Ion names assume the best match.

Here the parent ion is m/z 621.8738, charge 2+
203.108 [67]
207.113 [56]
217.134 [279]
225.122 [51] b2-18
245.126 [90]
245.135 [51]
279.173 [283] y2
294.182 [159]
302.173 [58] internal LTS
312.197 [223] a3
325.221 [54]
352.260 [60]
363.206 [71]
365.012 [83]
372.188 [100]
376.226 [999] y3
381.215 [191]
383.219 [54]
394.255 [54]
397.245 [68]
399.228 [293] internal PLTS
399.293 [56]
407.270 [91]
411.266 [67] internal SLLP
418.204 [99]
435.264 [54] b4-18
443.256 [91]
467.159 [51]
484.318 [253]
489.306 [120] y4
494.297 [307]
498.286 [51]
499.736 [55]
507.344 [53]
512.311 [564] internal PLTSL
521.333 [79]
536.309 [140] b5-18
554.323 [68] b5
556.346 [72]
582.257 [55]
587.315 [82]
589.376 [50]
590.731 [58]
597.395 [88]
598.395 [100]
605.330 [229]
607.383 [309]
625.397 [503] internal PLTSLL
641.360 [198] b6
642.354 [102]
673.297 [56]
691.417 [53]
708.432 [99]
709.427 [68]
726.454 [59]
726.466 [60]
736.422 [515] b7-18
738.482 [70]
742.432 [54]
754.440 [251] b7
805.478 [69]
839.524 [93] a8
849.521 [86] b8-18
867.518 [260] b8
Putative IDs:
1. ELPLTSLLPFL: 99%
Modified residues: none
Molecular formula: C61H99N11O16
Mass error: +4.8 ppm
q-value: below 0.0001
Protein: C2 calcium-dependent domain-containing protein 4C (C2CD4C, Q8TF44)
Organism: Homo sapiens
Residues whose order the peaks leave open: E1-T5, F10-L11

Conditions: The sample was sourced from Homo sapiens. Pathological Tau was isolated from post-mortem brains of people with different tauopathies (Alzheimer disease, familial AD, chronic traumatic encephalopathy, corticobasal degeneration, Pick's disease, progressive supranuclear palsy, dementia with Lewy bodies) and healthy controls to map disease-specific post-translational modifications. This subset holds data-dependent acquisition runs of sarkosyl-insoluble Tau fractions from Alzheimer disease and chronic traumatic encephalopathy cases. Recorded for this sample: material: cerebral cortex; clinical group: Alzheimer disease; extract: sarkosyl-insoluble fraction. Protease for the digest: trypsin. Instrument for these spectra: timsTOF Pro.